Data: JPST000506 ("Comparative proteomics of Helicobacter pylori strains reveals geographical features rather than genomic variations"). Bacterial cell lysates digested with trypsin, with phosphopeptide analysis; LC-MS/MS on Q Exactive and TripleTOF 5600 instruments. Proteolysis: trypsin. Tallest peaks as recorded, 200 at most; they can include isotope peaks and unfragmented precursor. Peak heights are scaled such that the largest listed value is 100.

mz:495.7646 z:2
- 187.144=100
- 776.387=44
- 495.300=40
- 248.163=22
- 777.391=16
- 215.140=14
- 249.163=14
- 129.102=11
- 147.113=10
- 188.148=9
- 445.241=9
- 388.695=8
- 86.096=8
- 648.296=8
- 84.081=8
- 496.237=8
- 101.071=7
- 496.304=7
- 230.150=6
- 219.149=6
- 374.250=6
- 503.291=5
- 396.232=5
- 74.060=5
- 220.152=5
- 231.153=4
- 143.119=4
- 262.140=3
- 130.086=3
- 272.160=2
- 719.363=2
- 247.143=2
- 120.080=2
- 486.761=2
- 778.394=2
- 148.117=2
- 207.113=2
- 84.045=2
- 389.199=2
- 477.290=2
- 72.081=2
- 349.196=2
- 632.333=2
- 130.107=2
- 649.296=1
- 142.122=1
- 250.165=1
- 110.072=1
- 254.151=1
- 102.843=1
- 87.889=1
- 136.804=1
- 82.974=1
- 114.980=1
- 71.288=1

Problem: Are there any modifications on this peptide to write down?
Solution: None.

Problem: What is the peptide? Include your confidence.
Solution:
#1 TLGSEEARK, probability 99%

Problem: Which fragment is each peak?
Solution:
| m/z | ion |
|---|---|
| 147.113 | y1 |
| 374.250 | y3 |
| 503.291 | y4 |
| 632.333 | y5 |
| 719.363 | y6 |
| 776.387 | y7 |
| 388.695 | y7 2+ |
| 445.241 | y8 2+ |
| 215.140 | b2 |
| 272.160 | b3 |
| 129.102 | y1-H2O |
| 130.086 | y1-NH3 |
| 254.151 | b3-H2O |
| 74.060 | a1 |
| 187.144 | a2 |
| 486.761 | precursor-H2O 2+ |
| 84.045 | immonium E-H2O |
| 84.081 | immonium K-NH3 |
| 86.096 | immonium L/I |
| 130.107 | y1-H2O iso1 |
| 148.117 | y1 iso1 |
| 188.148 | a2 iso1 |
| 389.199 | y7 2+ iso1 |
| 777.391 | y7 iso1 |
| 778.394 | y7 iso2 |

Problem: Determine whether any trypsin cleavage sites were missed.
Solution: 1 in total, after R8.